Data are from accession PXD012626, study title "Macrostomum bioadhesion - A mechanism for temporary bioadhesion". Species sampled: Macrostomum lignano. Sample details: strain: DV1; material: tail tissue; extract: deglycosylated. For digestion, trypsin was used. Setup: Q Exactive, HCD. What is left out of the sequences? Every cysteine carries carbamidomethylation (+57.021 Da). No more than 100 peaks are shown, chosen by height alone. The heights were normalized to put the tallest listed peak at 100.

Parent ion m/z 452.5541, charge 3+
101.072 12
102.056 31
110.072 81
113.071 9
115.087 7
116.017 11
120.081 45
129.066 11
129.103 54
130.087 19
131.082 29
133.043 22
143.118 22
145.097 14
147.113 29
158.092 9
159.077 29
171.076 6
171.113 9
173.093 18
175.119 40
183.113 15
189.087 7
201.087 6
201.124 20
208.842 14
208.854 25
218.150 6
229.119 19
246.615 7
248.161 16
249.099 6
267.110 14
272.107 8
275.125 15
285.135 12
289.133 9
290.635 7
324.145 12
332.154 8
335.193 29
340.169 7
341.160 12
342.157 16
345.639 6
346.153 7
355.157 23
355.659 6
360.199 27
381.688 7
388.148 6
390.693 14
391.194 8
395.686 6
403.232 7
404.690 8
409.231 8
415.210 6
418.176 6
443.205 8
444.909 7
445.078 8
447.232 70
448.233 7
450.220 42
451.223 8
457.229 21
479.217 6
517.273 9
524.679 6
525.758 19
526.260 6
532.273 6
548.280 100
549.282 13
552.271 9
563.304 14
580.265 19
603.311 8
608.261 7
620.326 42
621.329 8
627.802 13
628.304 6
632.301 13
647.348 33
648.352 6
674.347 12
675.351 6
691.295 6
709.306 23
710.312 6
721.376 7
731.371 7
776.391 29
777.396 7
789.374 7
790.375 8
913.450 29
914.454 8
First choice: TGFHHEVTSGQR
How sure: 0.99
Other candidates: none close
Chemical formula: C57H86N20O19; Cleavages seen: 10 of 11; Measured neutral mass: 1354.640 Da
Assigned peaks: y1 (175.119), y3 (360.199), y4 (447.232), y5 (548.280), y6 (647.348), y7 (776.391), y8 (913.450), y8 2+ (457.229), y9 2+ (525.758), y11 2+ (627.802), b2 (159.077), b4 (443.205), b5 (580.265), b5 2+ (290.635), b6 (709.306), b6 2+ (355.157), b7 2+ (404.690), y1-NH3 (158.092), b6-H2O (691.295), b6-H2O 2+ (346.153), b7-H2O 2+ (395.686), a2 (131.082), a4 (415.210), a5 (552.271), TS-H2O internal (171.076), VT-H2O internal (183.113), TS internal (189.087), VT internal (201.124), EV internal (229.119), HE-H2O internal (249.099), HE internal (267.110), HH internal (275.125), FH internal (285.135), GFH internal (342.157), GFHH internal (479.217), imm. Q (101.072), imm. E (102.056), imm. H (110.072), imm. F (120.081), b6 2+ M+1 (355.659), y4 M+1 (448.233), y9 2+ M+1 (526.260), y5 M+1 (549.282), y11 2+ M+1 (628.304), y6 M+1 (648.352), b6 M+1 (710.312), y7 M+1 (777.396), y8 M+1 (914.454)